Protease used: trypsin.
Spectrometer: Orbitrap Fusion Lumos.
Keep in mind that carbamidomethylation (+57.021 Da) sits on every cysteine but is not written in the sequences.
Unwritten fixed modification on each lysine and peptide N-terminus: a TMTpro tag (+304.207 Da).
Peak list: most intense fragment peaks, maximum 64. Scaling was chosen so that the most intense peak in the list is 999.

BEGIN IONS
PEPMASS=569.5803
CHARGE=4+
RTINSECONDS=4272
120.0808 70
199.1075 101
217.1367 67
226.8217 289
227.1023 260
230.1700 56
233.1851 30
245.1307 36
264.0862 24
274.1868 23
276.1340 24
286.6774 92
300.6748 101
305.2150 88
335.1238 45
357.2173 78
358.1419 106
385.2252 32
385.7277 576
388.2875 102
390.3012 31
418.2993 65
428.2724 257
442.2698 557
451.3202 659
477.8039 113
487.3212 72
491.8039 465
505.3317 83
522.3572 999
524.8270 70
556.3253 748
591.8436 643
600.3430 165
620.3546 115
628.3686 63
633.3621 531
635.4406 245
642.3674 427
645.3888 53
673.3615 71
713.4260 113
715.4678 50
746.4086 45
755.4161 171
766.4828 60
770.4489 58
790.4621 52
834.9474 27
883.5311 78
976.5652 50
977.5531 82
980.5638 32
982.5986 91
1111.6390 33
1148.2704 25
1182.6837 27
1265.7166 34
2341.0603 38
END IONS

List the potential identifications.
ASHLGLVEATPEMIAK
ID confidence: firm, 99%
Could also be: none

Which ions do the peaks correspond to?
- 522.3572: y2
- 556.3253: b8++
- 451.3202: y1
- 591.8436: b9++
- 385.7277: b5++
- 442.2698: b6++
- 633.3621: b10-H2O++
- 491.8039: b7++
- 642.3674: b10++
- 227.1023: internal PE
- 635.4406: y3
- 755.4161: b12++
- 600.3430: b3
- 713.4260: b4
- 358.1419: internal PEM
- 300.6748: b3++
- 199.1075: internal TP
- 982.5986: b7
- 305.2150: intact tag
- 505.3317: y2-NH3
- 883.5311: b6
- 357.2173: b4++
- 217.1367: internal MI-CO
- 766.4828: y4
- 770.4489: b5
- 746.4086: b12-H2O++
- 245.1307: internal MI
- 1265.7166: b10-H2O
- 1111.6390: b8
- 1182.6837: b9

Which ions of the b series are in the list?
b3, b4, b5, b6, b7, b8, b9, b10 and b12.

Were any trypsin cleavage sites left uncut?
The peptide contains none.

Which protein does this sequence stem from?
EcxA zinc-binding domain-containing protein (Bd3137, Q6MIL8), residues 1057 to 1072.